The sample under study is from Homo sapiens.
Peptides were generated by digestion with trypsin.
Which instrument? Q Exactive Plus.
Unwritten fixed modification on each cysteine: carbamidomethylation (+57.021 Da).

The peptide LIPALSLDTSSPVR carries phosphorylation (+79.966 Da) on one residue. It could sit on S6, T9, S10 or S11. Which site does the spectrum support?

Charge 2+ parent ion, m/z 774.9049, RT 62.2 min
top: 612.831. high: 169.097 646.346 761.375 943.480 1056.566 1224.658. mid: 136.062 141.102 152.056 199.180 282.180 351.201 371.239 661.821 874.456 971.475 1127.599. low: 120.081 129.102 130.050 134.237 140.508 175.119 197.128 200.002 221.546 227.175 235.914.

Judged by y6 at 646.346, y7 at 761.375 and y8 at 874.456, the fit is to S6 and not to T9. There is a fit between y6 at 646.346, y7 at 761.375 and y8 at 874.456 and S6, and none between y6 at 646.346, y7 at 761.375 and y8 at 874.456 and S10. On the basis of y6 at 646.346, y7 at 761.375 and y8 at 874.456, the site that fits is S6, not S11. With the modification at S6, the peptide reads LIPALS[Phospho]LDTSSPVR.

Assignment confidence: high
Peaks accounted for:
175.119 y1 +R
371.239 y3 +PV
646.346 y6 +TSS
761.375 y7 +D
874.456 y8 +L
661.821 y12²⁺
227.175 b2 +LI
943.480 y9-H3PO4
1056.566 y10-H3PO4
1127.599 y11-H3PO4
1224.658 y12-H3PO4
612.831 y12-H3PO4²⁺
199.180 a2
141.102 PA-CO internal
169.097 PA internal
197.128 PV internal
282.180 IPA internal